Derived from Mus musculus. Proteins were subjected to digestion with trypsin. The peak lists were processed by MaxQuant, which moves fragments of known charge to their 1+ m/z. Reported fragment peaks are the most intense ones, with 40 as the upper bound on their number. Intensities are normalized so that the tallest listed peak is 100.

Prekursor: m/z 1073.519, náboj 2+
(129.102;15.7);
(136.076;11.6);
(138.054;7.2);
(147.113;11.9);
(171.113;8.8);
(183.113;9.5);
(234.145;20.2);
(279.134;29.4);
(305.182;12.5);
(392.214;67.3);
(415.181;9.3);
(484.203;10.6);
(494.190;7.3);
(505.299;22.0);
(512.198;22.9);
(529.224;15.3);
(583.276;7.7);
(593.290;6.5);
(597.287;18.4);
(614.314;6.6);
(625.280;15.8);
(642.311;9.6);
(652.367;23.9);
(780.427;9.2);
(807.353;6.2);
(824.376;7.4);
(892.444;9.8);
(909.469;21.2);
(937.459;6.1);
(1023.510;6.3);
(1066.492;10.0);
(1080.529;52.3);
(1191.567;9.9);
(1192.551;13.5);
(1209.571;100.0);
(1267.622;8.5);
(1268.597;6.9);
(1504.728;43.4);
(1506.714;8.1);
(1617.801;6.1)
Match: LGEDNIN[Ammonia-loss]VVEGNEQFISASK, 0.70; else anything else, 0.30
Precursor neutral mass: 2145.023 Da
Peak identities:
  1209.571 y11
  392.214 y4
  1080.529 y10
  1504.728 y14
  652.367 y6
  512.198 b5-NH3
  505.299 y5
  909.469 y8
  234.145 y2
  625.280 b6-NH3
  129.102 y1-H2O
  529.224 b5
  1192.551 y11-NH3
  305.182 y3
  147.113 y1
  1066.492 b10
  1191.567 y11-H2O
  892.444 y8-NH3
  642.311 b6
  415.181 b4
  780.427 y7
  171.113 b2
  614.314 a6
  1023.510 y9
  937.459 b9
  1617.801 y15